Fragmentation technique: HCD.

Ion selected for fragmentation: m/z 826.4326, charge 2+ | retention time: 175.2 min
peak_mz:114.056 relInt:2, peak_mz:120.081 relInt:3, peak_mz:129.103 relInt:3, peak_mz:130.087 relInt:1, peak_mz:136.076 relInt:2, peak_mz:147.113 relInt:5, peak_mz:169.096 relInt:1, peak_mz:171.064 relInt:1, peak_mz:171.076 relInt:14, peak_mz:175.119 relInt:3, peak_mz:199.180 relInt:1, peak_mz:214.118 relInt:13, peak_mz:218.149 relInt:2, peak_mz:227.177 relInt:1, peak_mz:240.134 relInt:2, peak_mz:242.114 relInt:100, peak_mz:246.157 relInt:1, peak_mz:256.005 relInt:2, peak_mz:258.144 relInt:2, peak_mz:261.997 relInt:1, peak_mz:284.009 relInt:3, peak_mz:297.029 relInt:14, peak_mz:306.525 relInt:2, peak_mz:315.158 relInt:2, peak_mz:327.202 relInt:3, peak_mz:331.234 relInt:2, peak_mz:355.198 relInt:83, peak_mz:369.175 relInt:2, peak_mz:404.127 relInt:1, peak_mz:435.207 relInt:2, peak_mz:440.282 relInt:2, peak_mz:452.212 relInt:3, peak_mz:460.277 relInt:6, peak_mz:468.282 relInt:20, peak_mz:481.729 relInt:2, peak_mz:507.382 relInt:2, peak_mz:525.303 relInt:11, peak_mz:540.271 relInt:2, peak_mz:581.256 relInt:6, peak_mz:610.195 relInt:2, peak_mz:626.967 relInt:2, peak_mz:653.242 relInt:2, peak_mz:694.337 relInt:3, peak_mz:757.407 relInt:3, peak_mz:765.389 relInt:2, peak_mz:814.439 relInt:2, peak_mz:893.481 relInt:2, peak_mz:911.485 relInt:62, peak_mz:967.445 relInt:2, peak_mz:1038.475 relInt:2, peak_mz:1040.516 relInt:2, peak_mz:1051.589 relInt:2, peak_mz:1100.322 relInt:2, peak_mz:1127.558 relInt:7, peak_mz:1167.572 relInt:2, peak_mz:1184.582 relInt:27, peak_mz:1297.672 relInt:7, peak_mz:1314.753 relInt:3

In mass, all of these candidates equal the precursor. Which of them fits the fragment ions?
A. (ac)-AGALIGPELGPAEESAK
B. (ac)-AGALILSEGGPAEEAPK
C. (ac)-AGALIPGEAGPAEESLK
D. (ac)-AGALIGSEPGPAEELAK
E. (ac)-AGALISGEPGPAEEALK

Best fit: D
Matched b and y fragment ions: 11 for A, 9 for B, 8 for C, 17 for D and 14 for E.

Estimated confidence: 0.99
Peaks accounted for: b3 at 242.114, b4 at 355.198, y9 at 911.485, y12 at 1184.582, b5 at 468.282, b2 at 171.076, a3 at 214.118, b6 at 525.303, y11 at 1127.558, y13 at 1297.672, y4 at 460.277, PGPAEE internal at 581.256, y1 at 147.113, y7 at 757.407, a4 at 327.202, PGPAE internal at 452.212, y1-H2O at 129.103, y10 at 1040.516, y9-H2O at 893.481, y2 at 218.149, y8 at 814.439, PAEEL internal at 540.271, IGS-H2O internal at 240.134, y3 at 331.234, IGS internal at 258.144, b1 at 114.056, LI internal at 227.177, LI-CO internal at 199.180, PA internal at 169.096, y1-NH3 at 130.087